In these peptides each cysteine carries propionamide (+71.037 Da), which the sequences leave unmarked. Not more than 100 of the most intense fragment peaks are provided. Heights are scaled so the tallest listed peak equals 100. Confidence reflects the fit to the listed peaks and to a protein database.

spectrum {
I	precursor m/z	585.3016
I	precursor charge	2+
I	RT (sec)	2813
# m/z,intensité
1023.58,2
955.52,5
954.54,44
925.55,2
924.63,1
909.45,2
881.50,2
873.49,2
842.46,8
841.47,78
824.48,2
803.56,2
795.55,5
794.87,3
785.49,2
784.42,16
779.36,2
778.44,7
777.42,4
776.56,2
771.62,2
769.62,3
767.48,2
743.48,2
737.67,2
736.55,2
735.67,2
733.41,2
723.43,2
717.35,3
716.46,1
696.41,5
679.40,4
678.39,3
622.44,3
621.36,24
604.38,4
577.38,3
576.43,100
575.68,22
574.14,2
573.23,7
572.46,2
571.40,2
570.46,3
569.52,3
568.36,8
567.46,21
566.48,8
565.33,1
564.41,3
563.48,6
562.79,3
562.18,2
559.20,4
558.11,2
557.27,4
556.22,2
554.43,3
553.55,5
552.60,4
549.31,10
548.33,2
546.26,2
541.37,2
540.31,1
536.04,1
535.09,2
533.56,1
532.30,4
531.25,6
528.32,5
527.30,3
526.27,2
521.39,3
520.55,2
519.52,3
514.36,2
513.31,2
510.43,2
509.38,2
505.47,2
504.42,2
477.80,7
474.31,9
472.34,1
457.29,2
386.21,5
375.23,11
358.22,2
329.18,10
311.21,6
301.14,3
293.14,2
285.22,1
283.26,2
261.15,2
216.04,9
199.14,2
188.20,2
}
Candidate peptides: {"NTLGYFVNNK": 0.99}
PTMs: none
Elemental formula: C53H80N14O16
Calculated monoisotopic mass: 1168.5877 Da
Precursor error: +0.8 ppm
Backbone bonds with an ion: 8 of 9
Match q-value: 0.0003
Source protein: Cell wall protein cwp22 (cwp22, Q183E7)
Protein positions: 41-50
Taxon: Clostridioides difficile
Stretches of unproven order: N9-K10
Labelled peaks: 576.43 [prec-H2O++], 841.47 [y7], 954.54 [y8], 621.36 [y5], 784.42 [y6], 375.23 [y3], 549.31 [b5], 329.18 [b3], 216.04 [b2], 474.31 [y4], 842.46 [y7 iso1], 778.44 [b7-NH3], 477.80 [y8++], 531.25 [b5-H2O], 528.32 [y9++], 955.52 [y8 iso1], 795.55 [b7], 386.21 [b4], 696.41 [b6], 604.38 [y5-NH3], 777.42 [b7-H2O], 679.40 [b6-NH3], 301.14 [a3], 678.39 [b6-H2O], 622.44 [y5 iso1], 909.45 [b8], 188.20 [a2], 779.36 [b7-NH3 iso1], 785.49 [y6 iso1]

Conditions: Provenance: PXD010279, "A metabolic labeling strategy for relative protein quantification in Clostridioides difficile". The sample was taken from Clostridioides difficile 630. The study establishes 15N metabolic labeling for relative protein quantification in Clostridioides difficile 630Δerm. Cytosolic proteomes of cells grown in complex medium (BHI) and two minimal media (CDMM, CDCM), harvested in late exponential and early stationary phase in biological triplicates, were spiked with a 15N-labelled heavy standard and compared with label-free quantification (NSAF, LFQ). Conditions of this sample: strain: 630Δerm; material: cells; extract: cytosolic protein fraction; medium: brain heart infusion (BHI) complex medium; time: late exponential phase; internal standard: 15N-labelled cells grown on 15N-CDCM. Proteolytic enzyme: trypsin. The instrument was LTQ Orbitrap Velos, and the fragmentation method was CID. Fragment masses are of low resolution, good to about 0.5 m/z.